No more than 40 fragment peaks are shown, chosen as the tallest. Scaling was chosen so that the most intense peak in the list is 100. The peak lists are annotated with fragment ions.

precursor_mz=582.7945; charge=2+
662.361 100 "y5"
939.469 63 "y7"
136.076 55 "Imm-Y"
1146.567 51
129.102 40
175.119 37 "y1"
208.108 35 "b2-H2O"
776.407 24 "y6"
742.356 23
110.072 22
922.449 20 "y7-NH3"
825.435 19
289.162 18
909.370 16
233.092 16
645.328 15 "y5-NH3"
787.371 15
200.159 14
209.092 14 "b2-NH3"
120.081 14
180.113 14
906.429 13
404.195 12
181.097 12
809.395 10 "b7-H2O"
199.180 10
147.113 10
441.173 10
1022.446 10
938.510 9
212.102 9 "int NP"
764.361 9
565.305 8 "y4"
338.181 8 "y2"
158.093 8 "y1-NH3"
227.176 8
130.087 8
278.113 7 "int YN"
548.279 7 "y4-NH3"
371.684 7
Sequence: QPYNPNLYR - confident, 99%
Modified residues: none | Molecular formula: C53H77N15O15 | Theoretical neutral mass: 1163.5724 Da | Error: +1.8 ppm | Explained intensity: 53% | Backbone bonds with an ion: 6 of 8 | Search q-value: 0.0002 | Protein match: Endocuticle structural glycoprotein SgAbd-2 isoform X1 (727392, A0A7M7G2X8) | Protein's organism: Apis mellifera

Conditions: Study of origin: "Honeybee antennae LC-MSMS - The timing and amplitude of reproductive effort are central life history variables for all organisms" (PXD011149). The sample originates from Apis mellifera. The study asks why honey bees selected for royal jelly production raise far more queens, focusing on sensory differences in nurse bees. Antennal proteomes of nurse bees from unselected Italian bees and royal jelly bees (3 colonies each) were compared by label-free quantification. The digestion used trypsin. Source instrument: Q Exactive.